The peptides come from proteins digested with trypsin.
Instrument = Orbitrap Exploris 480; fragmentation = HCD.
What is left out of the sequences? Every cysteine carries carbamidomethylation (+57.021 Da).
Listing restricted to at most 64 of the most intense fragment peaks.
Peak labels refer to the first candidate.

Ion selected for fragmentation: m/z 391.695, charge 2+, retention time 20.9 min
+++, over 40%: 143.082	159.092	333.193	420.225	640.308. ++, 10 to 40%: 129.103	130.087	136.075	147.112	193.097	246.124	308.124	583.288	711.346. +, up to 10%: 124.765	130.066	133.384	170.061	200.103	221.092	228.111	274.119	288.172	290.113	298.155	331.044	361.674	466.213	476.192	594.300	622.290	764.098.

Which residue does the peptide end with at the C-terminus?
Lysine, i.e. K.

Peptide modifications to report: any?
None to report.

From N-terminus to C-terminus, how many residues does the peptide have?
It contains 7 residues.

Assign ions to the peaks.
y1 +K (147.112), y2 +W (333.193), y3 +S (420.225), y4 +Y (583.288), y5 +G (640.308), y6 +A (711.346), b2 +AA (143.082), b3 +G (200.103), y1-H2O (129.103), y1-NH3 (130.087), internal GY-CO (193.097), internal GY (221.092), internal SW-CO (246.124), internal SW (274.119), internal GYS-H2O (290.113), internal GYS (308.124), imm Y (136.075), imm W (159.092)

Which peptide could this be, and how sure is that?
1. AAGYSWK (very high)

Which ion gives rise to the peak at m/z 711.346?
m/z 711.346 = y6; the last 6 residues (AGYSWK), charge 1+.

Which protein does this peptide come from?
Diacylglycerol kinase (dgkA, P0ABN3, Escherichia coli), residues 14 to 20; number of other genes with the same peptide: 1.

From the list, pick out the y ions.
y1, y2, y3, y4, y5 and y6.

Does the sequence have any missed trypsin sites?
There are none.